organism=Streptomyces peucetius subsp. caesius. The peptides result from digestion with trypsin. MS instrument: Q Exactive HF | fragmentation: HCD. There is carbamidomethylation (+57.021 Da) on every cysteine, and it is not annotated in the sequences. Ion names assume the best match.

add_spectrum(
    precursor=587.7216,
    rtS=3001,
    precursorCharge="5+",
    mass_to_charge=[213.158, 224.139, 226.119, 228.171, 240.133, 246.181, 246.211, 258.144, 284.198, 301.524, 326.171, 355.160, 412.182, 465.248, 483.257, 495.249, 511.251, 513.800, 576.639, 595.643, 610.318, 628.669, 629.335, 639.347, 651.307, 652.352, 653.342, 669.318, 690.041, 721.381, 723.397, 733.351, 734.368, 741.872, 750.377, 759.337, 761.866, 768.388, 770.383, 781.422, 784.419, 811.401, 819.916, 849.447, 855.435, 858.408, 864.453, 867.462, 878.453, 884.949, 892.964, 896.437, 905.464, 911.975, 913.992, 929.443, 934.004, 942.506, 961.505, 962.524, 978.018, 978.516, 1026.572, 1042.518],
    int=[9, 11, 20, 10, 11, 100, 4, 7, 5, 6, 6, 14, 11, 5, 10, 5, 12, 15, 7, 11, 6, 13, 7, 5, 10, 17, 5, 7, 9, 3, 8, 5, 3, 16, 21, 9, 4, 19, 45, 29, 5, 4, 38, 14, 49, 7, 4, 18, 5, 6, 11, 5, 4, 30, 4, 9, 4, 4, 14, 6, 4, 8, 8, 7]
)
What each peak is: 246.181 (y2); 513.800 (y9^2+); 864.453 (y15^2+); 576.639 (y15^3+); 892.964 (y16^2+); 595.643 (y16^3+); 942.506 (y17^2+); 628.669 (y17^3+); 978.018 (y18^2+); 652.352 (y18^3+); 690.041 (y19^3+); 258.144 (b2); 483.257 (b4); 669.318 (b6); 768.388 (b7); 867.462 (b8); 228.171 (y2-H2O); 240.133 (b2-H2O); 465.248 (b4-H2O); 651.307 (b6-H2O); 750.377 (b7-H2O); 849.447 (b8-H2O); 962.524 (b9-H2O); 213.158 (VL internal); 226.119 (PQ internal); 284.198 (VLA internal); 326.171 (PLD internal); 355.160 (PQE internal); 412.182 (PQEG internal); 511.251 (PQEGV internal); 610.318 (PQEGVV internal); 978.516 (y18^2+ 13C)
Best candidate: EKPQEGVVLAVGPGRFEN(deam)GERLPLDVK, probability 80%
Observed mass: 2933.572 Da